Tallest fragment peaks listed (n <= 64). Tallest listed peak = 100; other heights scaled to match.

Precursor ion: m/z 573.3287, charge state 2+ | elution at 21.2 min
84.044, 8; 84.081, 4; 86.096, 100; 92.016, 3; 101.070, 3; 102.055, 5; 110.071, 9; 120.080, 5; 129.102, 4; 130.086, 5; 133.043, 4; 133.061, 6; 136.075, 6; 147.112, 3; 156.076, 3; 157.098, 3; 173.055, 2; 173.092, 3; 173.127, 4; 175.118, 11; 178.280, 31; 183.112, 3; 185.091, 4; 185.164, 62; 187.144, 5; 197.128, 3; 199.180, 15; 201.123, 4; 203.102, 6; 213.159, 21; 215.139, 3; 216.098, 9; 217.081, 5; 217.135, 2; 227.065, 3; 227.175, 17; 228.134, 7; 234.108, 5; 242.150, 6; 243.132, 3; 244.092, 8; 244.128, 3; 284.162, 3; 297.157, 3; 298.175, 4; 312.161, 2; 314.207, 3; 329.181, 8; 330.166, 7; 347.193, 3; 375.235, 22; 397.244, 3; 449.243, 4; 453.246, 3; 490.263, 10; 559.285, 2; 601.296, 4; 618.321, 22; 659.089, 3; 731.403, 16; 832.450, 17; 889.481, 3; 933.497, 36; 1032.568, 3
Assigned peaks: 86.096 L/I immonium; 185.164 a2; 933.497 y8; 618.321 y5; 375.235 y3; 213.159 b2; 832.450 y7; 731.403 y6; 175.118 y1; 490.263 y4; 216.098 internal QD-CO; 84.044 Q-NH3 immonium; 244.092 internal QD; 242.150 internal LQ; 203.102 internal TT; 187.144 internal TL-CO; 601.296 y5-NH3; 201.123 internal VT; 185.091 internal TT-H2O; 173.127 internal VT-CO; 397.244 b4-H2O; 215.139 internal TL; 101.070 Q immonium; 183.112 internal VT-H2O; 1032.568 y9; 197.128 internal TL-H2O; 314.207 b3
Interpretation: IVTTLQDSIR [firm]
PTMs: none
Formula: C49H88N14O17
Mass error: -2.0 ppm
Explained intensity: 66%
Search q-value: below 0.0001
Specificity: one end was not made by the enzyme

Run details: The sample was obtained from Homo sapiens. The sample: material: conditioned medium; strain: leader subpopulation. Protein cleavage by trypsin. Tandem mass spectra were obtained on Thermo Orbitrap Fusion Lumos Tribrid by means of HCD fragmentation.